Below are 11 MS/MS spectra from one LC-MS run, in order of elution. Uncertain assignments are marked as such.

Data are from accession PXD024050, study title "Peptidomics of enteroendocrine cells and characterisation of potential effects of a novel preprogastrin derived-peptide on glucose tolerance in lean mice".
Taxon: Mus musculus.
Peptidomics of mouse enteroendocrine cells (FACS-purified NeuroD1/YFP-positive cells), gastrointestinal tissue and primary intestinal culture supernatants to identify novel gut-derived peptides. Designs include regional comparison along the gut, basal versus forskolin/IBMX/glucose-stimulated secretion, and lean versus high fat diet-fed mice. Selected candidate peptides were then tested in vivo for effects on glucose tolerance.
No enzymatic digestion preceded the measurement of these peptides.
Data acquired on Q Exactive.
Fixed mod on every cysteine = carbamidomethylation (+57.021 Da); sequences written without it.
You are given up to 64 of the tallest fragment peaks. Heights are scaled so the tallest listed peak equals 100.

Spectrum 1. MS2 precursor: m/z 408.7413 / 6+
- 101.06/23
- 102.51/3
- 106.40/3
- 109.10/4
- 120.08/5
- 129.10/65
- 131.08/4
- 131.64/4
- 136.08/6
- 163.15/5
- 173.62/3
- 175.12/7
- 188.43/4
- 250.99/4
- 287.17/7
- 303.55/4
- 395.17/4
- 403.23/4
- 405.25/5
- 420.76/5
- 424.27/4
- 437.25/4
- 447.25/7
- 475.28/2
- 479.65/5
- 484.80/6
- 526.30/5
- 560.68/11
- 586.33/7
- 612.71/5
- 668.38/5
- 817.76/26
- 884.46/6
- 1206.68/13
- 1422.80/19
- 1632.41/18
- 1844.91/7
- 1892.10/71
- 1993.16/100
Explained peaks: {"175.12": "y(1)", "1422.80": "y(12)", "1892.10": "y(17)", "1993.16": "y(18)", "287.17": "b(3)", "586.33": "y(10)-NH3^2", "437.25": "b(5)-H2O", "136.08": "Y immonium"}
ID: KSAPATGGVKKPHRYRPGTVALR (tentative)

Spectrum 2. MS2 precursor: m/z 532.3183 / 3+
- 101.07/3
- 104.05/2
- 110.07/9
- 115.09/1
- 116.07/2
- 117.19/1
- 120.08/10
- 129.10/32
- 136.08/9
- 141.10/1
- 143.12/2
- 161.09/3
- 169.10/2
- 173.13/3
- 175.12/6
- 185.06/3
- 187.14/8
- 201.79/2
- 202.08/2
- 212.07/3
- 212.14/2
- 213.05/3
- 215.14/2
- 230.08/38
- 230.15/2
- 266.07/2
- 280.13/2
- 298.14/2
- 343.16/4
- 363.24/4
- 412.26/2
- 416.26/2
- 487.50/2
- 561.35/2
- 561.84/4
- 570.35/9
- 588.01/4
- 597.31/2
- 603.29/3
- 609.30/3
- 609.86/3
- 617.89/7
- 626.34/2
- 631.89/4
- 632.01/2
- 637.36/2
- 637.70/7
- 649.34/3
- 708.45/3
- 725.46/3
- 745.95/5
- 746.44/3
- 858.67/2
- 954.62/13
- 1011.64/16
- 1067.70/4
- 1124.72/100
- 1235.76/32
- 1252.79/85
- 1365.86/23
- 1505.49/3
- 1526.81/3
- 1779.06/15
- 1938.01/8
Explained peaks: {"363.24": "y(6)^2", "954.62": "y(8)", "1067.70": "y(9)", "1124.72": "y(10)", "1252.79": "y(11)", "1365.86": "y(12)", "230.08": "b(2)", "343.16": "b(3)", "708.45": "y(6)-NH3", "1235.76": "y(11)-NH3", "617.89": "y(11)-H2O^2", "212.07": "b(2)-H2O", "213.05": "b(2)-NH3", "202.08": "a(2)", "141.10": "PA-CO internal", "169.10": "PA internal", "187.14": "IT-CO internal", "215.14": "IT internal", "230.15": "TK internal", "101.07": "Q immonium"}
ID: DNIQGITKPAIRRL (fairly confident)
Monoisotopic mass: 1593.9315 Da; Order not fixed by the main ion series: D1-N2, T7-K8, P9-L14

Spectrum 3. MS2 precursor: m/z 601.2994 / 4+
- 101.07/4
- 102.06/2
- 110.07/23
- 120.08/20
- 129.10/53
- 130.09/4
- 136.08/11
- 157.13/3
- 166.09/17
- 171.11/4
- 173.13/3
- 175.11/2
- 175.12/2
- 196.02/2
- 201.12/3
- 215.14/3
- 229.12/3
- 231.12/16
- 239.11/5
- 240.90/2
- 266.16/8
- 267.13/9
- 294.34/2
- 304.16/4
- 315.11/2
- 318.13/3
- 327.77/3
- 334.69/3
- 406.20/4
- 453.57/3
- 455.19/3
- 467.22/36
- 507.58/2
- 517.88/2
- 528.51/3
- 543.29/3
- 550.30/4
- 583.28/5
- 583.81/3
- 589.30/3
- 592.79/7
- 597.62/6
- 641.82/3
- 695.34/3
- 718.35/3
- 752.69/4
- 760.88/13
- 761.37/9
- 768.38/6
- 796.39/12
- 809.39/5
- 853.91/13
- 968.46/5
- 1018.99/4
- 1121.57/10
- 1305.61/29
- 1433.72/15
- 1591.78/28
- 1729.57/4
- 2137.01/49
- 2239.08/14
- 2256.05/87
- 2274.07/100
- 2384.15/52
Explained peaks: {"467.22": "y(3)", "1305.61": "y(10)", "1433.72": "y(11)", "760.88": "y(12)^2", "507.58": "y(12)^3", "1591.78": "y(13)", "796.39": "y(13)^2", "853.91": "y(14)^2", "2137.01": "y(18)", "2274.07": "y(19)", "266.16": "b(2)", "583.28": "b(5)", "406.20": "b(7)^2", "2256.05": "y(19)-H2O", "175.11": "b(3)-H2O^2", "201.12": "DL-CO internal", "229.12": "DL internal", "239.11": "HT internal", "318.13": "TTD internal", "455.19": "HTTD internal", "102.06": "E immonium", "110.07": "H immonium", "120.08": "F immonium", "136.08": "Y immonium"}
ID: KHTTDLDASKIRSGYFDERY (fairly confident)
Monoisotopic mass: 2401.1662 Da; Order not fixed by the main ion series: T3-D5, I11-D17, E18-Y20

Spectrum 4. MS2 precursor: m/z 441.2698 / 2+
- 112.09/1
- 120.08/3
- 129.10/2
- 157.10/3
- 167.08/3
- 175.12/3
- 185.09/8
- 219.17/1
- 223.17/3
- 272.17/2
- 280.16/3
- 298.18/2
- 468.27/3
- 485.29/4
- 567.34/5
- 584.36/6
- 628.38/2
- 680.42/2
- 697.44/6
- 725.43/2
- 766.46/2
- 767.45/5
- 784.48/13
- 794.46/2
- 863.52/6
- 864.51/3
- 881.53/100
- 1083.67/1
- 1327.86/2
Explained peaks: {"175.12": "y(1)", "272.17": "y(2)", "485.29": "y(4)", "584.36": "y(5)", "697.44": "y(6)", "784.48": "y(7)", "185.09": "b(2)", "298.18": "b(3)", "468.27": "y(4)-NH3", "567.34": "y(5)-NH3", "680.42": "y(6)-NH3", "767.45": "y(7)-NH3", "167.08": "b(2)-H2O", "280.16": "b(3)-H2O", "157.10": "a(2)", "881.53": "p", "112.09": "R-NH3 immonium"}
ID: PSIVGRPR (confident)
Monoisotopic mass: 880.5243 Da; Order not fixed by the main ion series: G5-R6

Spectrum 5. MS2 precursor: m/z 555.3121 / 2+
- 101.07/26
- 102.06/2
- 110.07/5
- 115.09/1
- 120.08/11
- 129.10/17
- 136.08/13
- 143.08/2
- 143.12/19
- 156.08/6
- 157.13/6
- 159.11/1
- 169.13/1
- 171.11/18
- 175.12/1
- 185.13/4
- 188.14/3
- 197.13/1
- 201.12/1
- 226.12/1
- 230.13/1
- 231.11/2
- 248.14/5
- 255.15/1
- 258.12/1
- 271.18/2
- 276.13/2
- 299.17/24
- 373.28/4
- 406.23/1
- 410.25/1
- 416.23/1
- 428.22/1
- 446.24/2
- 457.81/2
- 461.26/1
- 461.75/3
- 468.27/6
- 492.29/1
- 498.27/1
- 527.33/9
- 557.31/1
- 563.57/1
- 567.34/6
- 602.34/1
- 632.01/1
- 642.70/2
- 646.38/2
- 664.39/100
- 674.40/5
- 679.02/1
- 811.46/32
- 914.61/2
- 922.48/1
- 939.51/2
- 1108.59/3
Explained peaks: {"156.08": "y(1)", "255.15": "y(2)", "468.27": "y(4)", "567.34": "y(5)", "664.39": "y(6)", "811.46": "y(7)", "406.23": "y(7)^2", "939.51": "y(8)", "171.11": "b(2)", "299.17": "b(3)", "446.24": "b(4)", "143.12": "a(2)", "271.18": "a(3)", "169.13": "PV-CO internal", "197.13": "PV internal", "248.14": "QF-CO internal", "276.13": "QF internal", "410.25": "PVGR internal", "101.07": "Q immonium", "110.07": "H immonium", "120.08": "F immonium"}
ID: GLQFPVGRVH (fairly confident)
Monoisotopic mass: 1108.6142 Da; Order not fixed by the main ion series: G1-L2, G7-R8

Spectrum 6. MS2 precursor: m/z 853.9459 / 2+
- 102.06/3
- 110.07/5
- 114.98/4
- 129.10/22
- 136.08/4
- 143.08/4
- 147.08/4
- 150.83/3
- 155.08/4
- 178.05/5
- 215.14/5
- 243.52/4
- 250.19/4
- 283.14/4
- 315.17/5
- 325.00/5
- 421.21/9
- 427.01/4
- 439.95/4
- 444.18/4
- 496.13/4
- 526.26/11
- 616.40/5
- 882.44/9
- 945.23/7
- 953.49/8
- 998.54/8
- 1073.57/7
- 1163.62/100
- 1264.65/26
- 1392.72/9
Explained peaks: {"421.21": "y(4)", "882.44": "y(8)", "953.49": "y(9)", "1163.62": "y(11)", "1264.65": "y(12)", "1392.72": "y(14)", "143.08": "b(2)", "315.17": "b(4)", "526.26": "b(7)-H2O", "155.08": "PG internal"}
ID: AAATGATPIAGRFTPGTF (fairly confident)
Monoisotopic mass: 1705.8788 Da; Order not fixed by the main ion series: A3-T4, G5-A6, P8-I9, G11-T14, P15-F18

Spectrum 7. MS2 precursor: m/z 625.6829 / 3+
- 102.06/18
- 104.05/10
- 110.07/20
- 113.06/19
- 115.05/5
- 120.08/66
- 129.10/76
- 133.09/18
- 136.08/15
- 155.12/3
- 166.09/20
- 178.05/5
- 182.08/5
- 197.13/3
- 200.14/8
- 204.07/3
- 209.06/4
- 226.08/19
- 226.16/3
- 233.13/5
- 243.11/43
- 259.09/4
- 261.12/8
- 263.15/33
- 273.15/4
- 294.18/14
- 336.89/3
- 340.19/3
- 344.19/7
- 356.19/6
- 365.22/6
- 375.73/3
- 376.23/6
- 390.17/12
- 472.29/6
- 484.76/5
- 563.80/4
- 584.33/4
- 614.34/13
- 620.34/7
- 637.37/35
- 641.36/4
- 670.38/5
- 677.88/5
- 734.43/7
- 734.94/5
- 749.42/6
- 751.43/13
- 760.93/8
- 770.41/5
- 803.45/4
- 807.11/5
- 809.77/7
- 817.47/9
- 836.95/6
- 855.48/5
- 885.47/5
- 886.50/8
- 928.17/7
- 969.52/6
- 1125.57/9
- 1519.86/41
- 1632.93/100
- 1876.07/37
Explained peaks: {"166.09": "y(1)", "294.18": "y(2)", "365.22": "y(3)", "637.37": "y(6)", "375.73": "y(7)^2", "1519.86": "y(13)", "1632.93": "y(14)", "243.11": "b(2)", "356.19": "b(3)", "855.48": "b(15)^2", "620.34": "y(6)-NH3", "751.43": "y(13)-H2O^2", "226.08": "b(2)-NH3", "200.14": "KA internal", "259.09": "EE internal", "273.15": "GSK internal", "344.19": "GSKA internal", "102.06": "E immonium", "120.08": "F immonium"}
ID: NQILRIEEELGSKAKF (fairly confident)
Monoisotopic mass: 1874.0262 Da; Order not fixed by the main ion series: N1-Q2, L4-E9, G11-K13

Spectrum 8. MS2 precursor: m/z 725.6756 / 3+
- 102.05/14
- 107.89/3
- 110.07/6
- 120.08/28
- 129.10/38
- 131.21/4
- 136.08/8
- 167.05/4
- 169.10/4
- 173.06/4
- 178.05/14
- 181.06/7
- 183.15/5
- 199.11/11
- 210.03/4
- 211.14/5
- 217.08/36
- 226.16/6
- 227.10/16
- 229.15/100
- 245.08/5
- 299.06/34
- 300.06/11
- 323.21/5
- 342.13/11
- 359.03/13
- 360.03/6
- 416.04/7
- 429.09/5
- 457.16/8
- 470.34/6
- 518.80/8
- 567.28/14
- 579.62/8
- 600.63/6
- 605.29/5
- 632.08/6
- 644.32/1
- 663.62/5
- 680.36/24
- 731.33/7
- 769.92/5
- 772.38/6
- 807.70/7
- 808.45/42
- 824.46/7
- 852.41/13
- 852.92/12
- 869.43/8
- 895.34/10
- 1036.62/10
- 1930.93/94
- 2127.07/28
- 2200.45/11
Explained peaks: {"229.15": "y(2)", "470.34": "y(4)", "1036.62": "y(9)", "518.80": "y(9)^2", "852.92": "y(15)^2", "1930.93": "y(17)", "644.32": "y(17)^3", "245.08": "b(2)", "342.13": "b(3)", "211.14": "y(2)-H2O", "217.08": "a(2)", "169.10": "AP internal", "173.06": "DG internal", "199.11": "EP-CO internal", "226.16": "PK internal", "227.10": "EP internal", "323.21": "PPK internal", "457.16": "PEDD internal", "567.28": "PPKED internal", "680.36": "PPKEDI internal", "102.05": "E immonium", "120.08": "F immonium", "136.08": "Y immonium"}
ID: DEPEDDGYFAPPKEDIKPL (fairly confident)
Monoisotopic mass: 2174.0055 Da; Order not fixed by the main ion series: D1-E2, D5-A10, P11-D15, I16-K17, P18-L19

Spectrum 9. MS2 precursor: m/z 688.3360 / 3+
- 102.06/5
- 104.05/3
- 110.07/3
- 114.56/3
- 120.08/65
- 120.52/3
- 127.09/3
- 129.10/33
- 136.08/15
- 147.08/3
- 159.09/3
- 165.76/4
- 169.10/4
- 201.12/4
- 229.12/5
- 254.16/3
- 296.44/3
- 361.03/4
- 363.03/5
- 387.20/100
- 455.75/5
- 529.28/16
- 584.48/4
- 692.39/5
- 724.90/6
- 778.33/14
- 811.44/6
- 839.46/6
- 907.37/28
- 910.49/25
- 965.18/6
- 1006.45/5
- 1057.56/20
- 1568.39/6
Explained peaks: {"387.20": "y(3)", "778.33": "y(6)", "907.37": "y(7)", "1006.45": "y(8)", "692.39": "b(7)", "839.46": "b(8)", "910.49": "b(9)", "455.75": "b(9)^2", "1057.56": "b(10)", "529.28": "b(10)^2", "201.12": "VE-CO internal", "229.12": "VE internal", "254.16": "PR internal", "102.06": "E immonium", "120.08": "F immonium"}
ID: VARNPPGFAFVEFEDPRD (fairly confident)
Monoisotopic mass: 2061.9908 Da; Order not fixed by the main ion series: V1-G7, F13-D15, P16-D18

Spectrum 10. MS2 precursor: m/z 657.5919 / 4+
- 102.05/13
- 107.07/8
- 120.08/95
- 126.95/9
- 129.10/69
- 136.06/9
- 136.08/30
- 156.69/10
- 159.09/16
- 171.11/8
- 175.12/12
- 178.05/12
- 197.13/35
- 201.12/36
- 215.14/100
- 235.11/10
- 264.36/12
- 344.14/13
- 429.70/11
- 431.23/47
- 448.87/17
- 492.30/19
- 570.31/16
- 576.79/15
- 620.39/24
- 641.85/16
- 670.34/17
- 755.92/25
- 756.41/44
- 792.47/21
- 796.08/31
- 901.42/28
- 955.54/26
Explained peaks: {"175.12": "y(1)", "492.30": "y(4)", "620.39": "y(5)", "792.47": "y(7)", "955.54": "y(8)", "641.85": "y(11)^2", "755.92": "y(13)^2", "570.31": "y(15)^3", "901.42": "b(8)-H2O", "102.05": "a(1)", "215.14": "a(2)", "171.11": "GL internal", "201.12": "TV internal", "344.14": "EVD internal", "120.08": "F immonium", "136.08": "Y immonium"}
ID: EIFDSRGNPTVEVDLYTAKGLFR (fairly confident)
Monoisotopic mass: 2626.3391 Da; Order not fixed by the main ion series: E1-N8, P9-T10, V11-E12, V13-L15, T17-A18, G20-F22

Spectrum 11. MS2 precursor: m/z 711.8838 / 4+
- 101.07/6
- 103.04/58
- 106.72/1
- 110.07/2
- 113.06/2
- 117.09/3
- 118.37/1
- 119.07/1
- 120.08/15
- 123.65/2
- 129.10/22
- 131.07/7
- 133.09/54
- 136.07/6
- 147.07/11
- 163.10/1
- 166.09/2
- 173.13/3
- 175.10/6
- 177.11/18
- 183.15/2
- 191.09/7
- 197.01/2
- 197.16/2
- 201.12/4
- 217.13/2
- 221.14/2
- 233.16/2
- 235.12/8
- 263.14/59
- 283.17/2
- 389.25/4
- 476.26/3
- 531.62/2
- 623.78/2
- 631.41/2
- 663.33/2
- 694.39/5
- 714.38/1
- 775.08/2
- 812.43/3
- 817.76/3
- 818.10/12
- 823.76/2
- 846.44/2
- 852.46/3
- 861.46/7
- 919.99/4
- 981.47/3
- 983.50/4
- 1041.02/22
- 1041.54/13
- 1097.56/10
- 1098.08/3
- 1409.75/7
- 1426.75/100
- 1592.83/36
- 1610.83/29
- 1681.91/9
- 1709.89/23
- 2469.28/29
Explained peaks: {"166.09": "y(1)", "263.14": "y(2)", "1426.75": "b(12)", "476.26": "b(12)^3", "1610.83": "b(14)", "1709.89": "b(15)", "983.50": "b(17)^2", "1041.02": "b(18)^2", "1097.56": "b(19)^2", "2469.28": "b(21)", "823.76": "b(21)^3", "861.46": "b(22)^3", "1592.83": "b(14)-H2O", "846.44": "b(15)-H2O^2", "1681.91": "a(15)", "389.25": "IKF internal", "101.07": "Q immonium", "120.08": "F immonium"}
ID: DAKRLIGRTWNDPSVQQDIKFLPF (fairly confident)
Monoisotopic mass: 2843.5082 Da; Order not fixed by the main ion series: D1-D12, P13-S14, K20-F21